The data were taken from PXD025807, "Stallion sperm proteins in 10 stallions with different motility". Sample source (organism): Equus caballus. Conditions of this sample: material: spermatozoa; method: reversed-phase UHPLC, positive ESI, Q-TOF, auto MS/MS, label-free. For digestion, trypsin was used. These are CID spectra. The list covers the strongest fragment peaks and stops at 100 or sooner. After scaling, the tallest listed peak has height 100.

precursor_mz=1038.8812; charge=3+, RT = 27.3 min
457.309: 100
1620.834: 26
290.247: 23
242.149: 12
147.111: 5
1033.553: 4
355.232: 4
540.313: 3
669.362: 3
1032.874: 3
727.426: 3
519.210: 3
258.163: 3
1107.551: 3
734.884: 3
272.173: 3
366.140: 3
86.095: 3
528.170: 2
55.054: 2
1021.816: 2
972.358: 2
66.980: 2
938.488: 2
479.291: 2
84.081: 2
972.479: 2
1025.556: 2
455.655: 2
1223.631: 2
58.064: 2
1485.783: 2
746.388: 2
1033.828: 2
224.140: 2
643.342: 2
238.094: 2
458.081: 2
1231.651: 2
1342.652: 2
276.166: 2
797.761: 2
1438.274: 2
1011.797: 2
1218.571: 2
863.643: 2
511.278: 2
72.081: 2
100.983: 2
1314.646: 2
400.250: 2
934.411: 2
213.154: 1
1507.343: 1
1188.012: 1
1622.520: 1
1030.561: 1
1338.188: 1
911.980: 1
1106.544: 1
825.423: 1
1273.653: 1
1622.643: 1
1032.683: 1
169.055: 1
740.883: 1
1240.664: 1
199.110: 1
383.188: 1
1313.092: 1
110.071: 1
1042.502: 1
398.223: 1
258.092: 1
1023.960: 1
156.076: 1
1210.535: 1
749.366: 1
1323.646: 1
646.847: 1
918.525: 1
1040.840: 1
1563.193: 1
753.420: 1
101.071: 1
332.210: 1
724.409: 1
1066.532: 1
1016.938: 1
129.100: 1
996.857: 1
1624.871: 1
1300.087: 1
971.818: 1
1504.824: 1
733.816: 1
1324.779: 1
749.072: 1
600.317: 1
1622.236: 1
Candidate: QLLLTADDRVN(+0.98)PC(+57.02)IGGVILFHETLYQK [0.40]; else QLLLTADDRVNPC(+57.02)IGGVILFHETLYQ(+0.98)K [0.10]
The site of the modification is ambiguous.
Neutral mass: 3113.622 Da
Ions assigned, taking the likeliest candidate: V immonium at 72.081, K-17 immonium at 84.081, L/I immonium at 86.095, a1 at 101.071, H immonium at 110.071, y1 at 147.111, b2-18 at 224.140, b2 at 242.149, y4^2 at 276.166, b3 at 355.232, b12^2 at 669.362, y12^2 at 724.409, b13^2 at 749.366, b15-18^2 at 825.423, b19^2 at 1025.556, p-18^3 at 1032.874, b11-17 at 1223.631, b11 at 1240.664, y22^2 at 1273.653, y13 at 1504.824